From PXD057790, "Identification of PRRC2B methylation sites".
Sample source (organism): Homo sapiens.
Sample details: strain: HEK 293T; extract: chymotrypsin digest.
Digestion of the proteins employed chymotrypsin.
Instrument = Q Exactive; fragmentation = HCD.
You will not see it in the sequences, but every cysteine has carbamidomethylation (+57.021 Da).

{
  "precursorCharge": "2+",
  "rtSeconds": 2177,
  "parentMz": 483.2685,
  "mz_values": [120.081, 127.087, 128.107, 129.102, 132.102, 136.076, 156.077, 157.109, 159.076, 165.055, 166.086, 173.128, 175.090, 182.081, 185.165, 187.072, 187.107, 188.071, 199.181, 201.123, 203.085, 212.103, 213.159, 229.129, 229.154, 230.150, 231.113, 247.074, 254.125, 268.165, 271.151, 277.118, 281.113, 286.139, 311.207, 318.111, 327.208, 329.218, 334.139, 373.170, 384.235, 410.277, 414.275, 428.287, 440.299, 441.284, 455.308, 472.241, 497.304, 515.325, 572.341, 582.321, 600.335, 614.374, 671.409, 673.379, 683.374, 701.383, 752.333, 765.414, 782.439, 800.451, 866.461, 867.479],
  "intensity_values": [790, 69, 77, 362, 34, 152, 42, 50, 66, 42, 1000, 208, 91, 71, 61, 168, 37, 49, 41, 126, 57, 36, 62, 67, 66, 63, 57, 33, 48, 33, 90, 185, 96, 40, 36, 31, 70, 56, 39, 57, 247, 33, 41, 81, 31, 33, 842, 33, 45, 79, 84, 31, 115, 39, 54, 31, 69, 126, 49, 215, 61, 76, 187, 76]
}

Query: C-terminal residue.
Phenylalanine (F)

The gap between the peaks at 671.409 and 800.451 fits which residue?
With a residue mass of 129.043, glutamate (E) matches the gap of 129.042.

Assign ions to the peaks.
{"166.086": "y1+", "765.414": "y7+", "866.461": "y8+", "201.123": "b2+", "329.218": "b3+", "428.287": "b4+", "671.409": "b7+", "800.451": "b8+", "277.118": "y2-H2O+", "334.139": "y3-H2O+", "311.207": "b3-H2O+", "410.277": "b4-H2O+", "497.304": "b5-H2O+", "782.439": "b8-H2O+", "173.128": "a2+", "159.076": "internal GE-CO", "187.072": "internal GE", "187.107": "internal VS", "230.150": "internal TK", "286.139": "internal VGE", "373.170": "internal SVGE", "120.081": "Imm-F"}

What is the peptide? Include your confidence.
VTKVSVGEF
Estimated confidence: confident
Next best: none in contention

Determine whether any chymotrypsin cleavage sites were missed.
Zero missed sites.